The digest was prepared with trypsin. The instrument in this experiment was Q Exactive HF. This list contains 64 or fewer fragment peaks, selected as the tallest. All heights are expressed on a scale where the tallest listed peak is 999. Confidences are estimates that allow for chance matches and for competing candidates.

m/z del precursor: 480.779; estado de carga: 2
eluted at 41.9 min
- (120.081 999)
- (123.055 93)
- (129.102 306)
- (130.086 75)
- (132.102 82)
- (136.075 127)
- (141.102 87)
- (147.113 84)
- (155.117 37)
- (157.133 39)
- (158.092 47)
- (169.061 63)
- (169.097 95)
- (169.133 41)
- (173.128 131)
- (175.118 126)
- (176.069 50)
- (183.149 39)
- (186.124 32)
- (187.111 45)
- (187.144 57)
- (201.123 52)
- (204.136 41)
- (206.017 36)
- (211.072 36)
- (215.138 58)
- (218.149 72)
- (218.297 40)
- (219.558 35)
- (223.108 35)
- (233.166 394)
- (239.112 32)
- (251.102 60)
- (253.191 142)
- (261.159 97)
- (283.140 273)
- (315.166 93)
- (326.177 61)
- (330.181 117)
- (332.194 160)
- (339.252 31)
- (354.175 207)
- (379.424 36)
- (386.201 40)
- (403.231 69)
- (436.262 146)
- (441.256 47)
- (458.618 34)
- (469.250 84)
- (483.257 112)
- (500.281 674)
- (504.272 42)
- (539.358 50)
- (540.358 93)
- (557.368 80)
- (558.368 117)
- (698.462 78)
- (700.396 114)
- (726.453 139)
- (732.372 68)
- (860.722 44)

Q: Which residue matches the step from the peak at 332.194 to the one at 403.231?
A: The gap equals 71.037 and corresponds to alanine (A), which has a residue mass of 71.037.

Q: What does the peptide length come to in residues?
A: 9 residues in total.

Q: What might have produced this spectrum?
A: LFSLPANAK, 99%

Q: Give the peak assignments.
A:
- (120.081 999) imm. F
- (123.055 93) ?
- (129.102 306) y1-H2O
- (130.086 75) y1-NH3
- (132.102 82) ?
- (136.075 127) ?
- (141.102 87) PA-CO internal
- (147.113 84) y1
- (155.117 37) ?
- (157.133 39) ?
- (158.092 47) ?
- (169.061 63) ?
- (169.097 95) PA internal
- (169.133 41) ?
- (173.128 131) ?
- (175.118 126) ?
- (176.069 50) ?
- (183.149 39) ?
- (186.124 32) ?
- (187.111 45) ?
- (187.144 57) ?
- (201.123 52) y2-NH3
- (204.136 41) ?
- (206.017 36) ?
- (211.072 36) ?
- (215.138 58) ?
- (218.149 72) y2
- (218.297 40) ?
- (219.558 35) ?
- (223.108 35) ?
- (233.166 394) a2
- (239.112 32) ?
- (251.102 60) ?
- (253.191 142) ?
- (261.159 97) b2
- (283.140 273) PAN internal
- (315.166 93) y3-NH3
- (326.177 61) ?
- (330.181 117) b3-H2O
- (332.194 160) y3
- (339.252 31) ?
- (354.175 207) PANA internal
- (379.424 36) ?
- (386.201 40) y4-NH3
- (403.231 69) y4
- (436.262 146) ?
- (441.256 47) ?
- (458.618 34) ?
- (469.250 84) ?
- (483.257 112) y5-NH3
- (500.281 674) y5
- (504.272 42) ?
- (539.358 50) ?
- (540.358 93) ?
- (557.368 80) ?
- (558.368 117) ?
- (698.462 78) ?
- (700.396 114) y7
- (726.453 139) ?
- (732.372 68) ?
- (860.722 44) ?

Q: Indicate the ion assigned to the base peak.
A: The ion at m/z 120.081 is imm. F, corresponding to the immonium ion of phenylalanine.